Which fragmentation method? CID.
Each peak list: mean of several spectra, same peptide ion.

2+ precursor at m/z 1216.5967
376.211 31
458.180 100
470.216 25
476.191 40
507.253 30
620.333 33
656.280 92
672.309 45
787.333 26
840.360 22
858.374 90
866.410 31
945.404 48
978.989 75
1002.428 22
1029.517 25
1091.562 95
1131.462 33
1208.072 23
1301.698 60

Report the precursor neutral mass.
Multiplying (m/z − 1.00728) by 2 gives a neutral mass of 2431.179 Da.

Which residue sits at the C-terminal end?
Lysine, symbol K.

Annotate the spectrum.
ion	m/z
y4	376.211
y5 +M	507.253
y6 +L	620.333
y11	1091.562
y13 +PI	1301.698
y20++	978.989
y21++ +T	1029.517
b5	476.191
b7 +PV	672.309
b8 +D	787.333
b9 +A	858.374
b10 +S	945.404
b11 +G	1002.428
b12 +E	1131.462
b5-H2O	458.180
b9-H2O	840.360
prec-NH3++	1208.072
int. PVDAS	470.216

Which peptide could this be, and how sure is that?
[Acetyl]-SASSTPVDASGEPIPTSSVLMAASK
Estimated probability: 99%

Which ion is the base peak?
It is b5-H2O at m/z 458.180: the first 5 residues (SASST), charge 1+ after loss of water.